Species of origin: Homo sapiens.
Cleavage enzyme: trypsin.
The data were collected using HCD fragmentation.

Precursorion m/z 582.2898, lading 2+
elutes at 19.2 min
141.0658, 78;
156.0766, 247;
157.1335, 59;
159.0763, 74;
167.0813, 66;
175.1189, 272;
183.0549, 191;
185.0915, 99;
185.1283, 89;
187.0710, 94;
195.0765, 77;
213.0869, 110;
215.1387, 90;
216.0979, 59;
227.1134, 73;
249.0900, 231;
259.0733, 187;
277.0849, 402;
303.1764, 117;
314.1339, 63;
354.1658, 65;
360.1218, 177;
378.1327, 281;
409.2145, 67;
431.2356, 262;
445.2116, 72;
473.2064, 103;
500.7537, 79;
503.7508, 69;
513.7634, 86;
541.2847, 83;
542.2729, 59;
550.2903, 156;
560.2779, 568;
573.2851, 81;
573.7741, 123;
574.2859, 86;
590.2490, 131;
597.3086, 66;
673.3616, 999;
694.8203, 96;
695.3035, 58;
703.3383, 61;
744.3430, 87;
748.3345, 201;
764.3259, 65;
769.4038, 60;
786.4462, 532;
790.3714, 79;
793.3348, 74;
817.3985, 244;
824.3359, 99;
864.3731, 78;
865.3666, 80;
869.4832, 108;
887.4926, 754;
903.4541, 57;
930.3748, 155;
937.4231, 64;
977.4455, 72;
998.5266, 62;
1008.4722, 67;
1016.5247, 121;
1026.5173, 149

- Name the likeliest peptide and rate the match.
  M(ox)ETILEQQR
Match probability: 99%
Other candidates: n/a

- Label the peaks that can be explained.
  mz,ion
175.1189,y1
303.1764,y2
431.2356,y3
560.2779,y4
673.3616,y5
786.4462,y6
887.4926,y7
277.0849,b2
378.1327,b3
542.2729,y4-H2O
869.4832,y7-H2O
998.5266,y8-H2O
213.0869,b2-CH4SO
259.0733,b2-H2O
314.1339,b3-CH4SO
360.1218,b3-H2O
473.2064,b4-H2O
249.0900,a2
550.2903,precursor-CH4SO 2+
573.2851,precursor-H2O 2+
573.7741,precursor-NH3 2+
215.1387,int(TI)

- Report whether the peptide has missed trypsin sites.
  There are none.